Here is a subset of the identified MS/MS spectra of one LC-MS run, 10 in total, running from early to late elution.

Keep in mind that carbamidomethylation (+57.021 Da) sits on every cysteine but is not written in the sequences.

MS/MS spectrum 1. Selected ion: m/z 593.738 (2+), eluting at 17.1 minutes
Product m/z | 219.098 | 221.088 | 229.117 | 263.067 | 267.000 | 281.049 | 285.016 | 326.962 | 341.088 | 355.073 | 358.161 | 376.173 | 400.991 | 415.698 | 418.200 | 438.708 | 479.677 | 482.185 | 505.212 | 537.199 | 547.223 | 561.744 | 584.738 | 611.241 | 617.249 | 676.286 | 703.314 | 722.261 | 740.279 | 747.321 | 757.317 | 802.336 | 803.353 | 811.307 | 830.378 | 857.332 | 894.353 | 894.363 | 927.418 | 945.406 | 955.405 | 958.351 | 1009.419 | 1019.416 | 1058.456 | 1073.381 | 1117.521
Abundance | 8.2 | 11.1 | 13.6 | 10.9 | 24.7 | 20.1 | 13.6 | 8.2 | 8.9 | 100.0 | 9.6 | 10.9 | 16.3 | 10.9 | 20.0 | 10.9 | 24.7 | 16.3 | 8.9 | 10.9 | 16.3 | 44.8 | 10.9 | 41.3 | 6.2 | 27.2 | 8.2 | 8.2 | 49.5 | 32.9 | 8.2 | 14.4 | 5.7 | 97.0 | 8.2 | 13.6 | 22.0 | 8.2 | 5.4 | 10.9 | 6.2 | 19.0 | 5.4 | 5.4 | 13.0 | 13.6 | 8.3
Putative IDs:
- LDM(ox)AEECM(ox)R (firm, 99%)
Share of listed intensity explained: 38% | Precursor neutral mass: 1185.461 Da
Labelled peaks:
ion	m/z
b2	229.117
y7++	479.677
y3	482.185
y8++	537.199
precursor-H2O++	584.738
y4	611.241
y5-H2O	722.261
y5	740.279
y6	811.307
y7-CH4SO	894.353
y7	958.351
y8	1073.381

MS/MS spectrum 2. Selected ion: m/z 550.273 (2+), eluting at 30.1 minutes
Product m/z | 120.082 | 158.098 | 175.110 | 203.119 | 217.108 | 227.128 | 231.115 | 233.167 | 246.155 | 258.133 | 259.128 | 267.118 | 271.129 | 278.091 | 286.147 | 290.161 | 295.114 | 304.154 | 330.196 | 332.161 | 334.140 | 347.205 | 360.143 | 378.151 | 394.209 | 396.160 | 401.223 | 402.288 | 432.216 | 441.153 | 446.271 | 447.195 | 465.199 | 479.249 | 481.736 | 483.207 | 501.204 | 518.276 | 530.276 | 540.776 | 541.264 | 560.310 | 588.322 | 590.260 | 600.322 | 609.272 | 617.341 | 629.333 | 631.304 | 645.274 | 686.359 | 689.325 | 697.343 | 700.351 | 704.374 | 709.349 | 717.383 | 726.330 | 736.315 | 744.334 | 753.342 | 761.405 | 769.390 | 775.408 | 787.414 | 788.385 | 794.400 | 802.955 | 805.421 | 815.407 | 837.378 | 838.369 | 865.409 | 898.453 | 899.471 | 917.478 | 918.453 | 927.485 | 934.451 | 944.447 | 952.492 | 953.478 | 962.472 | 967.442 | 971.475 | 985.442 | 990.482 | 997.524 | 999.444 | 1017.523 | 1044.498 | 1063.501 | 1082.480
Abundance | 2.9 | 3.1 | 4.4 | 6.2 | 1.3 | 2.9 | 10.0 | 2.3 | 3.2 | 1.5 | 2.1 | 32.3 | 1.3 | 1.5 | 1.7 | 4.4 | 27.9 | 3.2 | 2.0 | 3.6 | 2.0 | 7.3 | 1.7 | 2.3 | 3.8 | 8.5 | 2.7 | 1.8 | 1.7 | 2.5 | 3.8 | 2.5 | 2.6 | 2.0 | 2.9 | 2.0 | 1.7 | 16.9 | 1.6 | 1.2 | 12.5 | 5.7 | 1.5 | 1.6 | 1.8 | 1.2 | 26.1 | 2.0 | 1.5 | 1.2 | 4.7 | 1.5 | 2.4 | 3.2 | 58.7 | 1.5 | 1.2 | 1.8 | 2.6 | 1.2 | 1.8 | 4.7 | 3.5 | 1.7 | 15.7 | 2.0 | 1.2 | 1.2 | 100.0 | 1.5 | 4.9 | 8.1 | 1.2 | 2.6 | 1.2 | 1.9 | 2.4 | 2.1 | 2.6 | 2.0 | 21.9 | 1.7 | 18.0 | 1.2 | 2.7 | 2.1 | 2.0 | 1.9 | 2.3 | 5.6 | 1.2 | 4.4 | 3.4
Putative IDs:
- M(ox)FTSGNVTAR (firm, 99%)
Share of listed intensity explained: 64% | Precursor neutral mass: 1098.531 Da
Labelled peaks:
ion	m/z
imm F	120.082
b2-CH4SO	231.115
y2	246.155
a2	267.118
b2	295.114
b3-CH4SO	332.161
y3	347.205
b3-H2O	378.151
y8-H2O++	394.209
b3	396.160
y4	446.271
precursor-H2O++	541.264
y5	560.310
b6-CH4SO	590.260
y6-NH3	600.322
y6	617.341
y7-H2O	686.359
b7-CH4SO	689.325
y7	704.374
y8-H2O	787.414
y8-NH3	788.385
y8	805.421
y9	952.492

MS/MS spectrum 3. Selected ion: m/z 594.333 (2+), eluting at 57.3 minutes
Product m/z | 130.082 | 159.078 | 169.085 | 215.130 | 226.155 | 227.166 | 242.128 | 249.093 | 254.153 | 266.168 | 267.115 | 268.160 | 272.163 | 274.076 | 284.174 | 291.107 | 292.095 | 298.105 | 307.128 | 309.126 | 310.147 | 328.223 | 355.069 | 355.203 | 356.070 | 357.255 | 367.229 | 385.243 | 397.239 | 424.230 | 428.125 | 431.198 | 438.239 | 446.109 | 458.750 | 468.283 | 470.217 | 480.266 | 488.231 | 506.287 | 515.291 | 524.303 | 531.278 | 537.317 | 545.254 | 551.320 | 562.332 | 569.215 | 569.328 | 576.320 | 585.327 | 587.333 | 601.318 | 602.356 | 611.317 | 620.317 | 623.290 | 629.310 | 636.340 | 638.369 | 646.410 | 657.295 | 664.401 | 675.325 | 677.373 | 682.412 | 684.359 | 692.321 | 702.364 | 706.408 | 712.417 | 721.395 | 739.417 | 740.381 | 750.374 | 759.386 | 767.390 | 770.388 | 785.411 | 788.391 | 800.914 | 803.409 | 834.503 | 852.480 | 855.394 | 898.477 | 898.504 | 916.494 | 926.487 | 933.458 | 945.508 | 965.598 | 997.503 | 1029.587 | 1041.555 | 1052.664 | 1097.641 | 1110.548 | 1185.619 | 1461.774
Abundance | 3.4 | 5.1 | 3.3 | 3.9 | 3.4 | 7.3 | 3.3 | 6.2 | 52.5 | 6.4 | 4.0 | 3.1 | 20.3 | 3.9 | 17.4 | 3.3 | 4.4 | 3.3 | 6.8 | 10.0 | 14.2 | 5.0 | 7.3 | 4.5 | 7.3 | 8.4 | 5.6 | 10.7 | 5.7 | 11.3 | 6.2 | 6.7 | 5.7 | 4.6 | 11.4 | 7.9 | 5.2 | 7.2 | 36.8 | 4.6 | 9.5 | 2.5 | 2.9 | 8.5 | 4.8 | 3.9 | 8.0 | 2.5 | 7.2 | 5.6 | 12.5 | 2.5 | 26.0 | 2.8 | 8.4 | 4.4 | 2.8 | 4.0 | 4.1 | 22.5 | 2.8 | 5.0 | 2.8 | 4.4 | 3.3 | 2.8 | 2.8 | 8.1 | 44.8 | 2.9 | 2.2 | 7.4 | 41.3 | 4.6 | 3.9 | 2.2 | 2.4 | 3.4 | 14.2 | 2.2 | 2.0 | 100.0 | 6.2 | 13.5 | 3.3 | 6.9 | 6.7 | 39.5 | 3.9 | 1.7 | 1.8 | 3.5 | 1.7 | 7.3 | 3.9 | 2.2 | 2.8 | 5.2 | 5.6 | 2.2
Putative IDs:
- ASLLTTLGM(ox)HK (firm, 99%)
Share of listed intensity explained: 63% | Precursor neutral mass: 1186.651 Da
Labelled peaks:
ion	m/z
b2	159.078
b3-H2O	254.153
b3	272.163
y2	284.174
int(LLT)	328.223
b4-H2O	367.229
b4	385.243
y4-CH4SO	424.230
y8++	458.750
b5-H2O	468.283
y4-H2O	470.217
y4	488.231
y9-H2O++	506.287
y9++	515.291
y5-CH4SO	537.317
precursor-CH4SO++	562.332
b6-H2O	569.328
precursor-H2O++	585.327
b6	587.333
y5	601.318
y6-CH4SO	638.369
b7-H2O	682.412
y6-H2O	684.359
y6	702.364
y7-CH4SO	739.417
y7-H2O	785.411
y7	803.409
y8-H2O	898.477
y8	916.494
y9	1029.587
b10	1041.555

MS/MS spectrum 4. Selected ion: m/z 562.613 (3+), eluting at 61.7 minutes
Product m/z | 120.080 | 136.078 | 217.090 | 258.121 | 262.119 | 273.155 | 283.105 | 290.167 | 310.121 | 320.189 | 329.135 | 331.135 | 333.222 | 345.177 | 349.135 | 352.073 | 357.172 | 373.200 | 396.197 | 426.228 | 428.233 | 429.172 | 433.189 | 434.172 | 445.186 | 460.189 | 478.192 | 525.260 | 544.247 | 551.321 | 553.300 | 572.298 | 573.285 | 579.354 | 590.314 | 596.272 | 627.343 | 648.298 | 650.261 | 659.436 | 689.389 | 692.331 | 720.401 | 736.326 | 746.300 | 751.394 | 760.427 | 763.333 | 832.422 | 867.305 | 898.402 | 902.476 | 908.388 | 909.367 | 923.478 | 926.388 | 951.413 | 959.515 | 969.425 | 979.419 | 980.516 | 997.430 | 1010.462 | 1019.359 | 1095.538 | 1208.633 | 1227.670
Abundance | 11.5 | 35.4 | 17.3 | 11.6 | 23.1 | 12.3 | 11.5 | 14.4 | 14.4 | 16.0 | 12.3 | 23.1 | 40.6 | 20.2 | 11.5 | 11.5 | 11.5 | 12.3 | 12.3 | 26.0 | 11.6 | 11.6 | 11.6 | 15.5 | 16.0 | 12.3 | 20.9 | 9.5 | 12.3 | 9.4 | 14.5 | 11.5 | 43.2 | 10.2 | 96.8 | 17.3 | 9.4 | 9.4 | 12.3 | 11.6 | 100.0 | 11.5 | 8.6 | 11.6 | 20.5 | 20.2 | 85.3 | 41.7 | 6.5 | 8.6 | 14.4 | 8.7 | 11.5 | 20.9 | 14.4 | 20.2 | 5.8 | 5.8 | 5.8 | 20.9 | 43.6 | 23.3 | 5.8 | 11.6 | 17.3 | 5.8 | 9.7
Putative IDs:
- FNSEIDGYAVQESVK (firm, 99%)
Share of listed intensity explained: 56% | Precursor neutral mass: 1684.817 Da
Labelled peaks:
ion	m/z
imm F	120.080
imm Y	136.078
b2	262.119
b3-H2O	331.135
b4-H2O	460.189
b4	478.192
y5-H2O	572.298
y5-NH3	573.285
y5	590.314
y6	689.389
b7-NH3	746.300
y7	760.427
b7	763.333
a8	898.402
b8-H2O	908.388
b8-NH3	909.367
y8	923.478
b8	926.388
b9-H2O	979.419
y9	980.516
b9	997.430
y10	1095.538
y11	1208.633

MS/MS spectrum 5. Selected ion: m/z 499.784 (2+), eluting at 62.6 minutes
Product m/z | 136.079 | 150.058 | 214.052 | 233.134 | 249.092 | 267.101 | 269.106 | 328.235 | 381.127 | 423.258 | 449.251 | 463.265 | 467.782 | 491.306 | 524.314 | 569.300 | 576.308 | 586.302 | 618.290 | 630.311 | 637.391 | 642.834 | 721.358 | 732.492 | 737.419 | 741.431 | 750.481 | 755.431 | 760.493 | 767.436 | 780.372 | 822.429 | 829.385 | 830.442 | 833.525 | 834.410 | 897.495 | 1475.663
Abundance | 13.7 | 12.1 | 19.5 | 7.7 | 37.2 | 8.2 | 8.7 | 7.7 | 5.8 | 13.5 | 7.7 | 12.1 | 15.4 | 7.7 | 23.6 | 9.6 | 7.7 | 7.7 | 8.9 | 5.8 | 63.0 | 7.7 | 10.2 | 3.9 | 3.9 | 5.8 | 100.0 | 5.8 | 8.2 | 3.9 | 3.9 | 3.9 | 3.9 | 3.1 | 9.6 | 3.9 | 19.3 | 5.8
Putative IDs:
- TM(ox)ILTYIK (firm, 99%)
Share of listed intensity explained: 59% | Precursor neutral mass: 997.553 Da
Labelled peaks:
ion	m/z
b2	249.092
y3	423.258
y7++	449.251
precursor-CH4SO++	467.782
y4	524.314
b5	576.308
y5	637.391
b6-H2O	721.358
y6	750.481
y7	897.495

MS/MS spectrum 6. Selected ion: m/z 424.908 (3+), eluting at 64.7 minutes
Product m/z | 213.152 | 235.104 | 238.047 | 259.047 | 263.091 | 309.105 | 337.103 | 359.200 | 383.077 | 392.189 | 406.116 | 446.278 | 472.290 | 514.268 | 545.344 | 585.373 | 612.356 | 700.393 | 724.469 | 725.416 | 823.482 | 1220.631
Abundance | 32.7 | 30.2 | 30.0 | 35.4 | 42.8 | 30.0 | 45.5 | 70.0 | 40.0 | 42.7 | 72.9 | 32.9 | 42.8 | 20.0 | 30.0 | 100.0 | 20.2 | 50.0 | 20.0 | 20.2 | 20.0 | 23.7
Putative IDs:
- TRTILDTLSPR (good, 90%)
Share of listed intensity explained: 31% | Precursor neutral mass: 1271.702 Da
Labelled peaks:
ion	m/z
b3	359.200
b4	472.290
b5	585.373
b6	700.393

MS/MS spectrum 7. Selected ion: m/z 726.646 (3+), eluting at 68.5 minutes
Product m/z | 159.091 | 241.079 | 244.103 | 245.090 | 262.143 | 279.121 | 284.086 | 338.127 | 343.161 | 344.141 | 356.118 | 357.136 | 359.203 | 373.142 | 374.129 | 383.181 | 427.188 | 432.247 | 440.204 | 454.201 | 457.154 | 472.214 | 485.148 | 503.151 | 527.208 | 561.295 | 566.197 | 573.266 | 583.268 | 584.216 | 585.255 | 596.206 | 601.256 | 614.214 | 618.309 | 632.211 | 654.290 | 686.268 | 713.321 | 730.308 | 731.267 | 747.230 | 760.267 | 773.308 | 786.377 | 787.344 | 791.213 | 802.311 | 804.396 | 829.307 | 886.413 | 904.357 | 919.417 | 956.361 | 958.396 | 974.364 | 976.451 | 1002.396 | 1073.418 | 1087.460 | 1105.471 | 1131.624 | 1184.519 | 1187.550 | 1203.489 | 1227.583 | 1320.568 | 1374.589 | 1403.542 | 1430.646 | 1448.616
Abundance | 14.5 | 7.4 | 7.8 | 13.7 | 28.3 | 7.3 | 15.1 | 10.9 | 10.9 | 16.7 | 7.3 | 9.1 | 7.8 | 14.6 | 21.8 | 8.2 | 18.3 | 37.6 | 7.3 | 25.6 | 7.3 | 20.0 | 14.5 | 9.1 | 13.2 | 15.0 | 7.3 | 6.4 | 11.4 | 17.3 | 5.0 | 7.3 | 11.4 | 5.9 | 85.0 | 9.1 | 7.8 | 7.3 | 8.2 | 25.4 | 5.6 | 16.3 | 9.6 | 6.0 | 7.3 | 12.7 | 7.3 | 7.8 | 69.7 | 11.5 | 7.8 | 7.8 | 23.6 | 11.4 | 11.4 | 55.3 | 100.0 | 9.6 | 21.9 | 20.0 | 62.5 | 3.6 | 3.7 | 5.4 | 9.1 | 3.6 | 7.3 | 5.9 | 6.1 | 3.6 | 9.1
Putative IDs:
- GAVDEEEEDVEGDWGEGLDK (firm, 99%)
Share of listed intensity explained: 56% | Precursor neutral mass: 2176.916 Da
Labelled peaks:
ion	m/z
imm W	159.091
y2	262.143
b4	343.161
y4	432.247
b5-H2O	454.201
b5	472.214
y5	561.295
b6	601.256
y6	618.309
y7-H2O	786.377
y7	804.396
y8	919.417
b9-H2O	956.361
b9	974.364
y9	976.451
b10	1073.418
y10-H2O	1087.460
y10	1105.471
y11-NH3	1187.550
y13	1448.616

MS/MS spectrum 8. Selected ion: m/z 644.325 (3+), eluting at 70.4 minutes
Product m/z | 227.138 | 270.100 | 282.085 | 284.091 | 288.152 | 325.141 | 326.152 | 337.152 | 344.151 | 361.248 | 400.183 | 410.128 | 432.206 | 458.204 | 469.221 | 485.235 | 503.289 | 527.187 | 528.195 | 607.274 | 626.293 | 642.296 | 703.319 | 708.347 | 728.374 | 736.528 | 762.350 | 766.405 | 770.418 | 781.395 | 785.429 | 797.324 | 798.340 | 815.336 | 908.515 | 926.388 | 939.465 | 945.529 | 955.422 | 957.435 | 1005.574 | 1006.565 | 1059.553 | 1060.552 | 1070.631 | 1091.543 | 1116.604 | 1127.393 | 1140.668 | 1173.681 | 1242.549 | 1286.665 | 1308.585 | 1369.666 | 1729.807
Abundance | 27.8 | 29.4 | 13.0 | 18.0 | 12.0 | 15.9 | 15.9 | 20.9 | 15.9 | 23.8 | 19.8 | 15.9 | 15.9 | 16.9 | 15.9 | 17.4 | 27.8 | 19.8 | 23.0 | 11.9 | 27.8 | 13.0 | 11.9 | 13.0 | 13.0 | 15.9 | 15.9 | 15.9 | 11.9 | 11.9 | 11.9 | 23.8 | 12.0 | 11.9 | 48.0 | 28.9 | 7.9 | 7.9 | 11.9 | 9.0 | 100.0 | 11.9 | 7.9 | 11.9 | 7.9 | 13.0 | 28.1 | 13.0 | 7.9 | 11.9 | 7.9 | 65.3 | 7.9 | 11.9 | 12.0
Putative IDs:
- VGGADPEGDQPGDLYVTLK (good, 90%)
Share of listed intensity explained: 33% | Precursor neutral mass: 1929.953 Da
Labelled peaks:
ion	m/z
y3	361.248
b5	400.183
y9++	503.289
b7	626.293
y14++	766.405
b9	798.340
y8	908.515
b10	926.388
y9	1005.574
y10-NH3	1116.604
b14	1308.585

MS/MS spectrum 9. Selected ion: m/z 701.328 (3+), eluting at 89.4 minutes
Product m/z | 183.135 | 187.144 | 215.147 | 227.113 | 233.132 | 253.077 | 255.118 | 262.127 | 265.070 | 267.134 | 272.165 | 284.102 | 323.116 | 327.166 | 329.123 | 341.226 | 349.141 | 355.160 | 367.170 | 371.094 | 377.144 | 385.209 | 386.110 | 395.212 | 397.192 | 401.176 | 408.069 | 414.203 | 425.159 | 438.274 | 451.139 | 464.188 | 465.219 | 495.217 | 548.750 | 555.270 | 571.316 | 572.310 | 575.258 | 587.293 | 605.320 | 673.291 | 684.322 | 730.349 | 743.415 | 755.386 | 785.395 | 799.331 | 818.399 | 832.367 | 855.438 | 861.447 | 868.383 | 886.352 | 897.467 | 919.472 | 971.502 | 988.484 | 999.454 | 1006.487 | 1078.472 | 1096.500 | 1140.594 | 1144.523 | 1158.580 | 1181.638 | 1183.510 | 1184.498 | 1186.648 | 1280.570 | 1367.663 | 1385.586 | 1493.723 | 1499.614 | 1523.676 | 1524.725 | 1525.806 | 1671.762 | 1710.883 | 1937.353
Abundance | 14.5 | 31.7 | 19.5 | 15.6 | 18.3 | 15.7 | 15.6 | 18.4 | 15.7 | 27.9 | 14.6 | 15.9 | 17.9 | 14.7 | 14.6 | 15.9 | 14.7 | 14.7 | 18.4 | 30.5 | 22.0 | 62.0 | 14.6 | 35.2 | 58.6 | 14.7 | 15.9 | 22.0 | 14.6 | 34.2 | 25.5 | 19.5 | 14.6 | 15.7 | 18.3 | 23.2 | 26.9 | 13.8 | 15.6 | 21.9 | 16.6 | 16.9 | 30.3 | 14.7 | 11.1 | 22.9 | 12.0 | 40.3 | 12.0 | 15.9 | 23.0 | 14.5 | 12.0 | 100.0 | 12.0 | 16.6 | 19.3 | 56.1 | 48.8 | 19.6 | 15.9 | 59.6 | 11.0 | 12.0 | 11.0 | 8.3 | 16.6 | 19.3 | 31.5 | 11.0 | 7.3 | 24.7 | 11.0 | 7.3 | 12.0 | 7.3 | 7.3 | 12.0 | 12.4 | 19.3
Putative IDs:
- TLGLAFNSDSPLSDECTFK (firm, 99%)
Share of listed intensity explained: 35% | Precursor neutral mass: 2100.962 Da
Labelled peaks:
ion	m/z
a2	187.144
b3	272.165
int(SPLS)	385.209
b5-H2O	438.274
y9++	548.750
y4	555.270
y6	799.331
y7	886.352
b10-H2O	988.484
y8	999.454
b10	1006.487
y9-H2O	1078.472
y9	1096.500
y10	1183.510
y11-H2O	1280.570
y12	1385.586
y13	1499.614

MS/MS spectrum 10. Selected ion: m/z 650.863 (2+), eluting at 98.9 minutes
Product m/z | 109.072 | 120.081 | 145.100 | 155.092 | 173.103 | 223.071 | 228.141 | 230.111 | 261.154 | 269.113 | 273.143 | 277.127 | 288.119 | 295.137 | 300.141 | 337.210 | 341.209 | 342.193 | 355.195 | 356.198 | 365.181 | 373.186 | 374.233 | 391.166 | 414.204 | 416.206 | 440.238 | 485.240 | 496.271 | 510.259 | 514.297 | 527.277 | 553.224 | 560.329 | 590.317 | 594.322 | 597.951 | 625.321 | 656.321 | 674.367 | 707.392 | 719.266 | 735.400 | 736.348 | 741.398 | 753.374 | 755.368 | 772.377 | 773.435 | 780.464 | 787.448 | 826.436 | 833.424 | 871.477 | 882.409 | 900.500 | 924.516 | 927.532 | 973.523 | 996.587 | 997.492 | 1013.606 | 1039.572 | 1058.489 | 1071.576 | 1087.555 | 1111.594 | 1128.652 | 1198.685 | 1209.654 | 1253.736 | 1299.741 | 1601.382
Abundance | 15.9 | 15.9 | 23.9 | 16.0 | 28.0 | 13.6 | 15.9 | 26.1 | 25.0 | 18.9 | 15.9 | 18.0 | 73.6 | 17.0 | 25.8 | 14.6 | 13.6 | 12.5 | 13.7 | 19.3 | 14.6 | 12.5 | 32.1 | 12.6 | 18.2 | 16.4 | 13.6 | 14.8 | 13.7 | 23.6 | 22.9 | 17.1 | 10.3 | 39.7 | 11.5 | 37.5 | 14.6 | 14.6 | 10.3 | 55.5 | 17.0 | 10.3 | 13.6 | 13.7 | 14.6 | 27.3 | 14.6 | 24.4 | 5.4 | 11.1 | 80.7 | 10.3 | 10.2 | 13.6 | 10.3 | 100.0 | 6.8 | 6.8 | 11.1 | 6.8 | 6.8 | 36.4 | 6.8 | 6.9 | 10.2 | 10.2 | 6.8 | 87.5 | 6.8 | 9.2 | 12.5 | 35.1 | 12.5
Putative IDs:
- TADLLLNWINK (firm, 98%)
Share of listed intensity explained: 34% | Precursor neutral mass: 1299.711 Da
Labelled peaks:
ion	m/z
a2	145.100
y2	261.154
b3	288.119
y3	374.233
b5-H2O	496.271
b5	514.297
y4	560.329
y5	674.367
y6	787.448
y8-NH3	996.587
y8	1013.606
y9-NH3	1111.594
y9	1128.652

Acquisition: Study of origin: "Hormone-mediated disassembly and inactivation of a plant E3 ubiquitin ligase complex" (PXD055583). Origin (species): Arabidopsis thaliana. Samples loaded on concentrator gel, in-gel trypsin digestion (Bruker Proteineer); nanoLC on BEH C18 column, 150 min gradient; TripleTOF 5600, positive ESI, information-dependent acquisition. The enzyme used for digestion was trypsin. Analysis was carried out on TripleTOF 5600.